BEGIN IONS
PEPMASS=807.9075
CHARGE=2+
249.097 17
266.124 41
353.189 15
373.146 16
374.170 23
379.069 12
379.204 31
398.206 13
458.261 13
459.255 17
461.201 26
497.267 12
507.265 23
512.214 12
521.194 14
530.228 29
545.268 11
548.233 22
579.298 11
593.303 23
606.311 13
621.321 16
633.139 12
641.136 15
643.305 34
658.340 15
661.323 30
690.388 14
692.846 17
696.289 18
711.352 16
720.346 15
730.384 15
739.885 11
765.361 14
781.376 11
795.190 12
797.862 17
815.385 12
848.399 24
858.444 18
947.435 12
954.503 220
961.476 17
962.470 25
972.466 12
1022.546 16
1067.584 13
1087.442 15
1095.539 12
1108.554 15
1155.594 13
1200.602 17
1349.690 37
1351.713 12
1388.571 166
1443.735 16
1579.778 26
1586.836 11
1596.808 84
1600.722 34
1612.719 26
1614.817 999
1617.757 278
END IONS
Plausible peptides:
#1 PEFSSIPAQISPEGR [0.75]
Ions assigned: b3 at 374.170, b4 at 461.201, b5-H2O at 530.228, y5 at 545.268, b5 at 548.233, y12++ at 621.321, b6-H2O at 643.305, y6 at 658.340, b6 at 661.323, y9 at 954.503, y10 at 1067.584, prec at 1614.817

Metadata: Sampled organism(s): Homo sapiens. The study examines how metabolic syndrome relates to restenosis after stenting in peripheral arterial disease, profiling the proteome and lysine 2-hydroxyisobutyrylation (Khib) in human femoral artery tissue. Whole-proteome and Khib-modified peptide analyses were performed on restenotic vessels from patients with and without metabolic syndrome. Protein cleavage by trypsin. Run on timsTOF Pro. Fragments with a clear isotope pattern were recalculated as singly charged ions.